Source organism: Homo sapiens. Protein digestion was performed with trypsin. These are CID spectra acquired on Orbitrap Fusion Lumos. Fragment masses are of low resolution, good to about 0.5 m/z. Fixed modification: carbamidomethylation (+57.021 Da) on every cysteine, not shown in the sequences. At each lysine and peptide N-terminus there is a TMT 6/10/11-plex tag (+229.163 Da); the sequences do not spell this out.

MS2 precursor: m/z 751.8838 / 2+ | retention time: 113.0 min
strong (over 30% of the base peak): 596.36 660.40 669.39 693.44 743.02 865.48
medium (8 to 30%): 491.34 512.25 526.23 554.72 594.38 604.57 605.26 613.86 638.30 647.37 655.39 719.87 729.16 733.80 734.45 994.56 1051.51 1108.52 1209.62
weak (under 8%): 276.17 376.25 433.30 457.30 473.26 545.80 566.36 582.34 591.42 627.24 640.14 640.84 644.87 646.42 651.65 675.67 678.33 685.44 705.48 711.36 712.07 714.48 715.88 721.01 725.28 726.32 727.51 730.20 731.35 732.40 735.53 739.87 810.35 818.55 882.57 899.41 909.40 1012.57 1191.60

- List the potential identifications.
  LNHVGDWGTQF
Probability correct: 99%

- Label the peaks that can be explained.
  276.17 -> y2-H2O | 457.30 -> b2 | 526.23 -> b7++ | 554.72 -> b8++ | 566.36 -> a3 | 594.38 -> b3 | 596.36 -> b9-H2O++ | 605.26 -> b9++ | 638.30 -> y5 | 660.40 -> b10-H2O++ | 669.39 -> b10++ | 693.44 -> b4 | 732.40 -> b5-H2O | 743.02 -> precursor-H2O++ | 810.35 -> y7 | 865.48 -> b6 | 909.40 -> y8 | 1051.51 -> b7 | 1108.52 -> b8 | 1191.60 -> b9-H2O | 1209.62 -> b9

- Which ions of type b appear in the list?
  b2, b3, b4, b6, b7, b8, b9 and b10.